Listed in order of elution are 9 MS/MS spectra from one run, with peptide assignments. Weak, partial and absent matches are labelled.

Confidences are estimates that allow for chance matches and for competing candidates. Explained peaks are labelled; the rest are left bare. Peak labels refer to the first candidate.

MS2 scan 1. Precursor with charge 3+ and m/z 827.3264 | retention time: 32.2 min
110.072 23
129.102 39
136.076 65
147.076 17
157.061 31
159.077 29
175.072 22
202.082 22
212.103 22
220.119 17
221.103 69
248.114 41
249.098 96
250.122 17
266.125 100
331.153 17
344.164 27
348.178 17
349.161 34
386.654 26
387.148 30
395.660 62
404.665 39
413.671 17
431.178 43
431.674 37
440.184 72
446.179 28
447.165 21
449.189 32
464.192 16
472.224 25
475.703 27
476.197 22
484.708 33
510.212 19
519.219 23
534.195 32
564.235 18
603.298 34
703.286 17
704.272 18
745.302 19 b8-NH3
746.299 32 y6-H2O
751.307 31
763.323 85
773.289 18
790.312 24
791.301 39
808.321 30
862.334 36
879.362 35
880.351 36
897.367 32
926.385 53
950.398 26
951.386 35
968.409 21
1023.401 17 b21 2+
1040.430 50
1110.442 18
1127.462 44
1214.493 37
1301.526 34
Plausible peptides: {"GAESSRSSEESSSDSGSSDSEEER with an M+2 precursor": "50%"}

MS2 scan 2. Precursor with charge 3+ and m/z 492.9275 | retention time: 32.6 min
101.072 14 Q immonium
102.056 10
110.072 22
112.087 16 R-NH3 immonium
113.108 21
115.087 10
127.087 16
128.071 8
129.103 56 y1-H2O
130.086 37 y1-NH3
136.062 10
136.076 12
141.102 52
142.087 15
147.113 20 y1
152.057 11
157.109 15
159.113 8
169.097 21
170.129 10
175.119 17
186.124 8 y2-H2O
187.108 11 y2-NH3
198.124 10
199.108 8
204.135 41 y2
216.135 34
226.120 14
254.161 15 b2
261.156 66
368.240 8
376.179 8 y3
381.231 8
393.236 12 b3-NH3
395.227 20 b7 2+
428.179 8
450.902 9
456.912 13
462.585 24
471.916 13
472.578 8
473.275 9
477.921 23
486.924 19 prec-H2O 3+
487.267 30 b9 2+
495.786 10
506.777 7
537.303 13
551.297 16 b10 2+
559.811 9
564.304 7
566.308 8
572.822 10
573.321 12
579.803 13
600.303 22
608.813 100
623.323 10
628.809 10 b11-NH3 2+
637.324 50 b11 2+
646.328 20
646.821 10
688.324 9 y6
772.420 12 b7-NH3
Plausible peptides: {"RPRPPNAPSQD[Carbamidomethyl]GK": "65%", "RPRPPNAPSQDGK[Carbamidomethyl]": "5%"}
Same sequence; the site is what is uncertain.

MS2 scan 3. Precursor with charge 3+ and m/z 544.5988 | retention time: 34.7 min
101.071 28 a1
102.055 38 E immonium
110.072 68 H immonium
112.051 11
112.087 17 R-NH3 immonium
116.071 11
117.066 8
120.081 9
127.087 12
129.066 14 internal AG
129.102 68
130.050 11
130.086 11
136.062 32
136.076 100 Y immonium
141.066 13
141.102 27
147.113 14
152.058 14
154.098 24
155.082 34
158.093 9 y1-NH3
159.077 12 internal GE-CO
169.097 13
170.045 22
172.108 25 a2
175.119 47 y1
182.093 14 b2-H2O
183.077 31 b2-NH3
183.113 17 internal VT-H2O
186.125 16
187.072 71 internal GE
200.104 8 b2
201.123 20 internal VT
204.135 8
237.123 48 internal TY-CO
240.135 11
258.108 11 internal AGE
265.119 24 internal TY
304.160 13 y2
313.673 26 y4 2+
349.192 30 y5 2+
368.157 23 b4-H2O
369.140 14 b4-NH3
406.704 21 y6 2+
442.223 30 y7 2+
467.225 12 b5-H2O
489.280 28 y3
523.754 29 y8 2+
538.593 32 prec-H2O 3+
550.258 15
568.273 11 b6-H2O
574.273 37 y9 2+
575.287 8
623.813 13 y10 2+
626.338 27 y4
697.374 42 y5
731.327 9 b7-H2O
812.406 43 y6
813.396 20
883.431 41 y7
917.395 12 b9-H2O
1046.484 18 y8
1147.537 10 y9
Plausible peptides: {"QAGEVTYADAHK[Carbamidomethyl]ER": "85%"}
Elemental formula: C68H106N22O25 | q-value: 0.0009 | From protein: Serine/arginine-rich splicing factor 6 (SRSF6, Q13247) | Residues whose order the peaks leave open: Q1-A2, G3-E4

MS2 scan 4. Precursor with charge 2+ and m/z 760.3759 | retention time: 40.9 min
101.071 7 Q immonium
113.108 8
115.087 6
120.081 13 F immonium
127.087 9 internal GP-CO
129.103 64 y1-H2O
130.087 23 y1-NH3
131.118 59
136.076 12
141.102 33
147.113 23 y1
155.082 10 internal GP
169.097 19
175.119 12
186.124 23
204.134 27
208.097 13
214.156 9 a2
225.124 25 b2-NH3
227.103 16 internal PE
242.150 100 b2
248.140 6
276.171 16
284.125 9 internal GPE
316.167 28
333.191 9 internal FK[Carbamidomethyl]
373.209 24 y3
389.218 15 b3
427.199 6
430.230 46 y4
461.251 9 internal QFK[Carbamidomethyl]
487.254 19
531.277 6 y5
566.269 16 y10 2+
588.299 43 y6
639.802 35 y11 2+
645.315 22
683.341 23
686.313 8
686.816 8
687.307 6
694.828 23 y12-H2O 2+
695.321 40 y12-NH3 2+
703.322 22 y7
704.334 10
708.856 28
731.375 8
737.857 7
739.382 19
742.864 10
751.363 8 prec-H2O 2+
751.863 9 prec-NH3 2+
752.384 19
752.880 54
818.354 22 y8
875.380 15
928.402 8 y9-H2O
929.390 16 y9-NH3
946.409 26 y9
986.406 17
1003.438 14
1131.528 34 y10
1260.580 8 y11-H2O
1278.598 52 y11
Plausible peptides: {"IQFK[Carbamidomethyl]QDDGTGPEK": "75%"}

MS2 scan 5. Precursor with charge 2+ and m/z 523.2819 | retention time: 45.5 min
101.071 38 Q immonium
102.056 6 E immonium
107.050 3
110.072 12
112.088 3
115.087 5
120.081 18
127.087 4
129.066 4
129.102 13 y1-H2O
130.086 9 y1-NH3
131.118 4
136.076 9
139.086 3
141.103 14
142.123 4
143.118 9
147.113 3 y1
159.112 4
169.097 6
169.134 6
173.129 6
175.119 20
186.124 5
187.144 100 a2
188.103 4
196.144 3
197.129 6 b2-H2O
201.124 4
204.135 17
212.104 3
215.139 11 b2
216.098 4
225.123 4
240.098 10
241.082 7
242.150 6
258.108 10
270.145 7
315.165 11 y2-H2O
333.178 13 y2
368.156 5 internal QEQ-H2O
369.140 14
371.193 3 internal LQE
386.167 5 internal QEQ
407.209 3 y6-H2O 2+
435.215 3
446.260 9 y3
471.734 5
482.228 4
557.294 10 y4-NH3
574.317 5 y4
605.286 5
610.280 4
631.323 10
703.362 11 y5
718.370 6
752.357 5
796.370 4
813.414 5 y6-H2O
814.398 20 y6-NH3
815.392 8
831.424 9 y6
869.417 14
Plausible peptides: {"TLQEQLE[Carbamidomethyl]K": "70%"}

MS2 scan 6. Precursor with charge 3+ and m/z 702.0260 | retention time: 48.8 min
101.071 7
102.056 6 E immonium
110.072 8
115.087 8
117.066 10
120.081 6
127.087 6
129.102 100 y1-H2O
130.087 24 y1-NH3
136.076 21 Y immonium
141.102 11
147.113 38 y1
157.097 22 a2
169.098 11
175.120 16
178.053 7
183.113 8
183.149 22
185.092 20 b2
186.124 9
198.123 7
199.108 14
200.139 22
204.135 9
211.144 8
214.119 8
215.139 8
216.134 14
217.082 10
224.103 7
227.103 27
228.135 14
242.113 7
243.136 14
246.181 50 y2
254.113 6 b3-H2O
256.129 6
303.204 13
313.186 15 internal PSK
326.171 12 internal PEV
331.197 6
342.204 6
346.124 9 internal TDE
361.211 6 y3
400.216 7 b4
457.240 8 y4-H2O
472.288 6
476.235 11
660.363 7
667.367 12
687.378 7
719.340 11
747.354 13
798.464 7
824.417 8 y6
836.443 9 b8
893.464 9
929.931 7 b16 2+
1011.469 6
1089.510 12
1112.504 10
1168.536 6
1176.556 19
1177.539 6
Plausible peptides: {"SPSKPLPEVTDEYK[Carboxymethyl]NDVK": "40%"}

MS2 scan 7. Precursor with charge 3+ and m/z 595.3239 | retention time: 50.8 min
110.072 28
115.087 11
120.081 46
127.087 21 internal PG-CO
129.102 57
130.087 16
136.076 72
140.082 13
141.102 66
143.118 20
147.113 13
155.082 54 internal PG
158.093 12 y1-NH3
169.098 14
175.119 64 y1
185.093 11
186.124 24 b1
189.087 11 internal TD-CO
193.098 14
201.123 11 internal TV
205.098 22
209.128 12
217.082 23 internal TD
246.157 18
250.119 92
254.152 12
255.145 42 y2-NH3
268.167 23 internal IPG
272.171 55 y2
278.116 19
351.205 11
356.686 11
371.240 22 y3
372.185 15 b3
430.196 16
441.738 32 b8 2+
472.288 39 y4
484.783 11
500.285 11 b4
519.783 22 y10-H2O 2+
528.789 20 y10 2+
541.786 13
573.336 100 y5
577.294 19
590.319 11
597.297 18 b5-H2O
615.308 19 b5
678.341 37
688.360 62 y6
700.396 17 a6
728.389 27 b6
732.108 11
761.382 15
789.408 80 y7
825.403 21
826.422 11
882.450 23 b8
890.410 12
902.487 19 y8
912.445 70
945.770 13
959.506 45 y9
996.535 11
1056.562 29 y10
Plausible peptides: {"[Carbamidomethyl]-KGEKDIPGLTDTTVPR": "70%"}

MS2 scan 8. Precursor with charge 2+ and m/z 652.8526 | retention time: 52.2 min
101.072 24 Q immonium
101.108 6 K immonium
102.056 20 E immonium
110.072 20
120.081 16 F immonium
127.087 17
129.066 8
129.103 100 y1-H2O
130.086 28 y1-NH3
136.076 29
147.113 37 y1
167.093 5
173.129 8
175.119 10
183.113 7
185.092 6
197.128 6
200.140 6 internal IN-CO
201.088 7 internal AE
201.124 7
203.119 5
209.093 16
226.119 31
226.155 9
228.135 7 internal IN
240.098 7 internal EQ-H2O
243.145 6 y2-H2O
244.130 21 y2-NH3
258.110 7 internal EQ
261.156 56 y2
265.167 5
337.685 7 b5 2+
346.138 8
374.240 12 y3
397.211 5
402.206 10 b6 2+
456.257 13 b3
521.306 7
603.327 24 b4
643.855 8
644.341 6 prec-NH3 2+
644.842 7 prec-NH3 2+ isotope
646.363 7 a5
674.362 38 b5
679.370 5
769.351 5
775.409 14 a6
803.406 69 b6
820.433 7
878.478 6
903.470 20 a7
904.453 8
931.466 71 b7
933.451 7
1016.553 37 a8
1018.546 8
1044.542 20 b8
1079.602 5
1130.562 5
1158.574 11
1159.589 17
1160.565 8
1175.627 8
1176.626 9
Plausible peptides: {"[Carbamidomethyl]-RIEFAEQINK": "45%", "RIE[Carbamidomethyl]FAEQINK": "20%"}
Same sequence; the site is what is uncertain.

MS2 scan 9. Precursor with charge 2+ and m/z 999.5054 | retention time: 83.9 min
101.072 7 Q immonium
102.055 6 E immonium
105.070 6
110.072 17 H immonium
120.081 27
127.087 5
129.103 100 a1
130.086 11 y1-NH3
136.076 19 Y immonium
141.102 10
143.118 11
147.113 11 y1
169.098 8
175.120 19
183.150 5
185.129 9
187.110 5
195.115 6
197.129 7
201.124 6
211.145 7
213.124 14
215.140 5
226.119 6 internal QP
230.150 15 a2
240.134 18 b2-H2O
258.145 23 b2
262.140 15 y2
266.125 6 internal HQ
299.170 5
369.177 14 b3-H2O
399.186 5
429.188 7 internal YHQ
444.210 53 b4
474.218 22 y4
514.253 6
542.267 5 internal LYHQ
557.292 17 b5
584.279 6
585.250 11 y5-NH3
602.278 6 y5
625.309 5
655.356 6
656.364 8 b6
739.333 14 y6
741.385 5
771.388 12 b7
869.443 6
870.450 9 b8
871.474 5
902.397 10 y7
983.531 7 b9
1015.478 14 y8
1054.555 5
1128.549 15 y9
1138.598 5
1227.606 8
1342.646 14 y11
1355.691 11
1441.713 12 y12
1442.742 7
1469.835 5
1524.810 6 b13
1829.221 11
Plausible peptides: {"[Carbamidomethyl]-VTEGLVDVILYHQPDDK": "75%"}

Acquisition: Organisms in this study: Escherichia coli and Homo sapiens. The study presents Orthogonal Organic Phase Separation (OOPS), a method that enriches RNA-binding proteins from the interface of an acid guanidinium-phenol-chloroform extraction, for proteomics. It is applied to human cell lines and E. coli, including UV-crosslinked versus non-crosslinked samples and a cell-cycle arrest model. Sample details: strain: HEK-293; material: cells; method: Q Exactive, data-dependent HCD, unlabeled. Peptides were produced with trypsin as the protease. For these spectra the fragmentation method was HCD.